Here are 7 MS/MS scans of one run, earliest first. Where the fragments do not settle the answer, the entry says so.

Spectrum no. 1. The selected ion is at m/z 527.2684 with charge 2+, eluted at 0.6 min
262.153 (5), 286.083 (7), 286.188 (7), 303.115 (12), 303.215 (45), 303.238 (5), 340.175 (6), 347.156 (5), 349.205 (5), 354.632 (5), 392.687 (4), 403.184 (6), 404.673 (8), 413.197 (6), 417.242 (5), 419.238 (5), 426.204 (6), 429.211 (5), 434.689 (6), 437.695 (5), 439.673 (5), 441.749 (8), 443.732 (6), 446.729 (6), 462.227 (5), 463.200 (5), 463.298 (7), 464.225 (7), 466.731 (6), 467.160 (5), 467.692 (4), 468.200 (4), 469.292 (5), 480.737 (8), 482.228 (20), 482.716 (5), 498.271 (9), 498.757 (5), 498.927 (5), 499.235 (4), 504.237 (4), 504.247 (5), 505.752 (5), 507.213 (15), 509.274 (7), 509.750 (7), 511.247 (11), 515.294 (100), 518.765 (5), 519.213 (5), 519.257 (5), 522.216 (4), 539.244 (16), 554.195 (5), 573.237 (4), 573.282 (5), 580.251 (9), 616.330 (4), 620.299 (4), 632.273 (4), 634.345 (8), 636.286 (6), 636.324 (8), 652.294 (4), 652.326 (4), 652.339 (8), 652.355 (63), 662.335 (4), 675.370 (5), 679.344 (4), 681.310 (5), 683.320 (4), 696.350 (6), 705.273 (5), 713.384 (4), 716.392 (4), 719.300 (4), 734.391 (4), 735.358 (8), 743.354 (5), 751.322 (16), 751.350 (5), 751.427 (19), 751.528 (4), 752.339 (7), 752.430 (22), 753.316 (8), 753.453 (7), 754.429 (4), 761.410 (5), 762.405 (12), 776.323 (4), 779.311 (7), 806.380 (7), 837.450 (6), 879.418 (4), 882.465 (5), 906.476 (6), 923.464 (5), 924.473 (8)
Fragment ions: [(286.083, "b3-NH3+"), (286.188, "y2-NH3+"), (303.115, "b3+"), (303.215, "y2+"), (498.271, "y4-NH3+"), (498.757, "y8++"), (511.247, "a5+"), (515.294, "y4+"), (522.216, "b5-NH3+"), (539.244, "b5+"), (634.345, "y5-H2O+"), (636.286, "b6+"), (652.355, "y5+"), (734.391, "y6-NH3+"), (751.322, "b7+"), (751.427, "y6+"), (879.418, "b8+"), (882.465, "y7+")]
Best match: GNMVHPDKR
ID confidence: favoured, 75%

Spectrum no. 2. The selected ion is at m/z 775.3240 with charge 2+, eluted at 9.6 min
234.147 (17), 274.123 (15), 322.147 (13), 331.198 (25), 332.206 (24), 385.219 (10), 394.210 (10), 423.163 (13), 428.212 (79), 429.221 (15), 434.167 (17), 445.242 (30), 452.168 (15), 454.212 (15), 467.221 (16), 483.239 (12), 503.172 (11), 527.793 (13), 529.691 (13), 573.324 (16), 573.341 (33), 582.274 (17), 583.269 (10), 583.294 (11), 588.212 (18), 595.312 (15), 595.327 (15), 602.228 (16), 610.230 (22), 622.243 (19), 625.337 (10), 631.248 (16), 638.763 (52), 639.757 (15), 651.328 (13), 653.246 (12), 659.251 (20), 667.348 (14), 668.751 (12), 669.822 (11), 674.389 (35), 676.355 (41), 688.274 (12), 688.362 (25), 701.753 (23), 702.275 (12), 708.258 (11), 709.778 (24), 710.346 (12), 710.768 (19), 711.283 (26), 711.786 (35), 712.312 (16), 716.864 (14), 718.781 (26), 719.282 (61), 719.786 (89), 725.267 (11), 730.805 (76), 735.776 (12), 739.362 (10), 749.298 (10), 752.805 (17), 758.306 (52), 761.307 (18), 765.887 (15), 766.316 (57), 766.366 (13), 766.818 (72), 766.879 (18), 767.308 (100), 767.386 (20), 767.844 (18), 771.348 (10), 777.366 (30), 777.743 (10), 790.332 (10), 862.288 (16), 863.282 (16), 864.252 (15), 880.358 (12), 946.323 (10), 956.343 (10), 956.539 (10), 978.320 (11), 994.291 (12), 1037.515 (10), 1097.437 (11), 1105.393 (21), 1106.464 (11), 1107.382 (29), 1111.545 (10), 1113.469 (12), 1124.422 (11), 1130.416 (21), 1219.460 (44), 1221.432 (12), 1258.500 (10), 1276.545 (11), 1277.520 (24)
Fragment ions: [(234.147, "y2+"), (274.123, "b2+"), (331.198, "y3+"), (428.212, "y4-NH3+"), (445.242, "y4+"), (573.341, "y5+"), (610.230, "b9++"), (638.763, "y10++"), (688.362, "y6+"), (702.275, "b11++"), (708.258, "b5-NH3+"), (709.778, "y11-H2O++"), (718.781, "y11++"), (725.267, "b5+"), (766.316, "precursor-H2O++"), (766.818, "precursor-NH3++"), (862.288, "b6+"), (1105.393, "b8+"), (1113.469, "y9+"), (1219.460, "b9+"), (1258.500, "y10-H2O+"), (1276.545, "y10+")]
Best match: IC(+57.02)YQC(+57.02)DDKNPSK plus a sodium ion in place of a proton (+21.982 Da), site not determined
ID confidence: probable, 90%

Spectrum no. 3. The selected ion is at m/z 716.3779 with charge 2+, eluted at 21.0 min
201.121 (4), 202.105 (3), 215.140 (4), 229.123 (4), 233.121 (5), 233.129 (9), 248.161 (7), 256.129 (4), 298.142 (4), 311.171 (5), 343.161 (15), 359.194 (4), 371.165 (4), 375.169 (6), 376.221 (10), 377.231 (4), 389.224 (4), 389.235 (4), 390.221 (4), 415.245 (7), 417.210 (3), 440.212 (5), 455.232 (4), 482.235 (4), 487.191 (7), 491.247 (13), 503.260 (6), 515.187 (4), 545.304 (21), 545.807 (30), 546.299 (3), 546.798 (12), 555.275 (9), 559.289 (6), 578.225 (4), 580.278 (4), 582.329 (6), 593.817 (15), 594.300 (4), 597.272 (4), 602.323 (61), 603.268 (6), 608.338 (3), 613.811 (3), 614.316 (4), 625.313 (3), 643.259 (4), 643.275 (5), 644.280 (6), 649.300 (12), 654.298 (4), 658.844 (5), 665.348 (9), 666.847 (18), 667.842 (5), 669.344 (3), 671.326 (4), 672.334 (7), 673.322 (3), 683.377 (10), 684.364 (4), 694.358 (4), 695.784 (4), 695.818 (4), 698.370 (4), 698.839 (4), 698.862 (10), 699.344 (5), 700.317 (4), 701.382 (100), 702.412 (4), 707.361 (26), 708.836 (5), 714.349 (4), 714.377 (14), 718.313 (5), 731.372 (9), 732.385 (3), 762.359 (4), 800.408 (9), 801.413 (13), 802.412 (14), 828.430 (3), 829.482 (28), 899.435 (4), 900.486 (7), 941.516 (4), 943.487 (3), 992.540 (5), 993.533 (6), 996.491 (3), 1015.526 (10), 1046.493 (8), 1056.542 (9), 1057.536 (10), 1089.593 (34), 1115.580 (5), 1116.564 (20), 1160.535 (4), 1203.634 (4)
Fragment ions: -
Best match: unknown

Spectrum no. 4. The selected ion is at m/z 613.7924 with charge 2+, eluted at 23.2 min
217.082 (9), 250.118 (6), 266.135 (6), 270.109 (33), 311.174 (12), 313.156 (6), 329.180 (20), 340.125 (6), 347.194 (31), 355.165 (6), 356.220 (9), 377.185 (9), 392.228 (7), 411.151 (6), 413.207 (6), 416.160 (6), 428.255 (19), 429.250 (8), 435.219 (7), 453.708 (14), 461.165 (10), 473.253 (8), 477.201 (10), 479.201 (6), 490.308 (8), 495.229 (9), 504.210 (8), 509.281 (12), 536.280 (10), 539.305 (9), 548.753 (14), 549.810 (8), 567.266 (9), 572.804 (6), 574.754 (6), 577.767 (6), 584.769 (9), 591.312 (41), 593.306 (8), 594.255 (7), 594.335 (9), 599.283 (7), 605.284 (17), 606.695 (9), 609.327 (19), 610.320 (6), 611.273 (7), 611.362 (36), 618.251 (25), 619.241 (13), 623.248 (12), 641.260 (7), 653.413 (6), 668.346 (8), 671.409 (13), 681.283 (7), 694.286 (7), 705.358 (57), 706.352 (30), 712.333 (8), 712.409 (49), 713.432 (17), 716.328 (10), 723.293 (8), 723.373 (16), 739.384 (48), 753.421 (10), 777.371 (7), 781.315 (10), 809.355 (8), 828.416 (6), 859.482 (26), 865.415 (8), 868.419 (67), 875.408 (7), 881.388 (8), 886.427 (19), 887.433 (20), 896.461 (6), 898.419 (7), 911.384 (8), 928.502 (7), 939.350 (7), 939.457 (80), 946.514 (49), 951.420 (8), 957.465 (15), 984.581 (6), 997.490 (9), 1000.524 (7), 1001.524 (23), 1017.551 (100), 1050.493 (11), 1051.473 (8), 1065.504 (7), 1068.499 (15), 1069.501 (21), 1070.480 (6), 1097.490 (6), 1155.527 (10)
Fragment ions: [(270.109, "b3-H2O+"), (311.174, "y3-H2O+"), (329.180, "y3+"), (377.185, "NYV internal"), (428.255, "y4+"), (504.210, "b5-H2O+"), (591.312, "y5+"), (618.251, "b6-H2O+"), (619.241, "b6-NH3+"), (705.358, "y6+"), (781.315, "b7-H2O+"), (868.419, "y7+"), (939.457, "y8+"), (951.420, "b9-H2O+"), (1050.493, "y9-H2O+"), (1051.473, "y9-NH3+"), (1068.499, "y9+"), (1155.527, "y10+")]
Best match: ASEAYNYVAE(-18.01)K
ID confidence: favoured, 70%
Next best: ASE(-18.01)AYNYVAEK, outside chance, 10%
The site of the modification is ambiguous.

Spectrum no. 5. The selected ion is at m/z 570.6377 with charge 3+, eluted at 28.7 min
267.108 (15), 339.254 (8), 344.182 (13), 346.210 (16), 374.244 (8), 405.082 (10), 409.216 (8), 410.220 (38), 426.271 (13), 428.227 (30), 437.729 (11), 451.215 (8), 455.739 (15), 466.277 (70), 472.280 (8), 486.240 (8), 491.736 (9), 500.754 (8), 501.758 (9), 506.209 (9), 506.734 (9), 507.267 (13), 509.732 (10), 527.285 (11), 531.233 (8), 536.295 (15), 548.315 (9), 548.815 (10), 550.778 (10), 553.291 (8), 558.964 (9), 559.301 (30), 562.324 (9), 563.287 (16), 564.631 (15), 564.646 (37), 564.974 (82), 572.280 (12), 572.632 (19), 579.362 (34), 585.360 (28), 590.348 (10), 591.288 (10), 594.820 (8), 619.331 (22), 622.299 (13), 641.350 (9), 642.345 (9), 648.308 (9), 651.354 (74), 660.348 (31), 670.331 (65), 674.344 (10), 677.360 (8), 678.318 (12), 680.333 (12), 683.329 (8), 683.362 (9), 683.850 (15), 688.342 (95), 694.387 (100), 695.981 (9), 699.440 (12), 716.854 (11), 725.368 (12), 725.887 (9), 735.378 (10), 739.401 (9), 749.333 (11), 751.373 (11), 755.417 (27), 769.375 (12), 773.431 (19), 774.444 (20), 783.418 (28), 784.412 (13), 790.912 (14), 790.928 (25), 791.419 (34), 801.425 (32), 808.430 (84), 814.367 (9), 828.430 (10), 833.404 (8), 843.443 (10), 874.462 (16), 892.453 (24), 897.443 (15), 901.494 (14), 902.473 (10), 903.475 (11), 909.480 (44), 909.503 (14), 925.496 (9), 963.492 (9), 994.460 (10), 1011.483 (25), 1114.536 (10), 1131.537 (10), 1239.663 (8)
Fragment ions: [(428.227, "b4+"), (466.277, "y3+"), (507.267, "b5-H2O+"), (548.315, "y4-NH3+"), (564.631, "precursor-H2O+++"), (660.348, "a6+"), (670.331, "b6-H2O+"), (677.360, "y5-NH3+"), (688.342, "b6+"), (694.387, "y5+"), (755.417, "y12++"), (773.431, "a7+"), (783.418, "b7-H2O+"), (790.928, "y13++"), (801.425, "b7+"), (808.430, "y6+"), (892.453, "y7-NH3+"), (902.473, "b8+"), (903.475, "b8+ iso1"), (909.480, "y7+")]
Best match: EAARPYITND(+14.02)VYKR
ID confidence: uncertain, 55%
Next best: EAARPYITNDVYK(+14.02)R, outside chance, 10%
The site of the modification is ambiguous.

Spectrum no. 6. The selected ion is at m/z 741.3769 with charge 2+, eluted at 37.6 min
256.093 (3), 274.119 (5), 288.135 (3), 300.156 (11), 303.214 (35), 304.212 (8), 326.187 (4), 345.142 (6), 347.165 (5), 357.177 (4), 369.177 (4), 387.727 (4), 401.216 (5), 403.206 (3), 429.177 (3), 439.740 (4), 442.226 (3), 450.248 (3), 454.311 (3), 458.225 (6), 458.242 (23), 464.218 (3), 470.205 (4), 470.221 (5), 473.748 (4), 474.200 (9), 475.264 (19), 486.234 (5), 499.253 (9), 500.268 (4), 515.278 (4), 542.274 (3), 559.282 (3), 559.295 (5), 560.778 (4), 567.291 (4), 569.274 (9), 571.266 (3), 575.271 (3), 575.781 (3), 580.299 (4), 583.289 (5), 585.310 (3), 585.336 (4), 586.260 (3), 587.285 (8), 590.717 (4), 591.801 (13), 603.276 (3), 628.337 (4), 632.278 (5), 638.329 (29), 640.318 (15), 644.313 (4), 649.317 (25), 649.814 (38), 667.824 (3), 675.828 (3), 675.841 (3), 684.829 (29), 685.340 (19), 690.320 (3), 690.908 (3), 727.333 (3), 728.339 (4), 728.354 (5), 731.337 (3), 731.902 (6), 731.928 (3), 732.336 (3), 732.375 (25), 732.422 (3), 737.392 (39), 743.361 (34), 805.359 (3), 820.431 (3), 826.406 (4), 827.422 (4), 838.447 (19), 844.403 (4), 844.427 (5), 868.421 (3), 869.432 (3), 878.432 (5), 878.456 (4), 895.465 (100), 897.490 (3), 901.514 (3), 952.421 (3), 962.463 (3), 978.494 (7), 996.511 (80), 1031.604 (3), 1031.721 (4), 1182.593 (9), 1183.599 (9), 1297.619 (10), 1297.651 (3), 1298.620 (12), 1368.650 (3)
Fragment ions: -
Best match: unidentified

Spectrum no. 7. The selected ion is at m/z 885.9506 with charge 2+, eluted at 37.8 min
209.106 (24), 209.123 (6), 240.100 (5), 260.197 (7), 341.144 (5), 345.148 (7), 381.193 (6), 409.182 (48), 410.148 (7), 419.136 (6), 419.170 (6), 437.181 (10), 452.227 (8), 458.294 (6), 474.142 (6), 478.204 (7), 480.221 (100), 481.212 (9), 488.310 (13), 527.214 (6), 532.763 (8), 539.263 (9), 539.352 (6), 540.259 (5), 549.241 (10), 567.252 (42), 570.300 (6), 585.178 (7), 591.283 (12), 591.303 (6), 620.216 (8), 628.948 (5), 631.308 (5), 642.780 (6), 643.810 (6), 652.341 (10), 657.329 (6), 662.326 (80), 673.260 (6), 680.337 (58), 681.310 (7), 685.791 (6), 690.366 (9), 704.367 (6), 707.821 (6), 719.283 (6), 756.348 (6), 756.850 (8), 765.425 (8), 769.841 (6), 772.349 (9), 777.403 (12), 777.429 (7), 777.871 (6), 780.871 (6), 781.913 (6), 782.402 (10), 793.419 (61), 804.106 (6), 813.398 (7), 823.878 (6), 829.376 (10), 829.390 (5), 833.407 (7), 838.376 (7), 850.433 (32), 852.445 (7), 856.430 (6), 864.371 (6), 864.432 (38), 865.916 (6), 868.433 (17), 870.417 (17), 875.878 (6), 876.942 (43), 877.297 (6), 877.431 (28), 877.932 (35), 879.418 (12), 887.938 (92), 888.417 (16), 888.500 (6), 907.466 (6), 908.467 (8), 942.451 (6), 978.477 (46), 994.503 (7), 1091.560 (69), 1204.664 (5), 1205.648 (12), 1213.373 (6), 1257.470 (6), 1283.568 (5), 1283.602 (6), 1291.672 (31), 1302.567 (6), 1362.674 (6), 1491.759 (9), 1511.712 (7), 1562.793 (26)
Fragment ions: -
Best match: unknown

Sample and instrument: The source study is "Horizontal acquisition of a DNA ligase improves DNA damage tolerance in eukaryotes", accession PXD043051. Origin (species): Adineta vaga. Experimental condition: material: whole animal soluble protein extract. The enzyme used for digestion was trypsin. Instrument for these spectra: timsTOF Pro.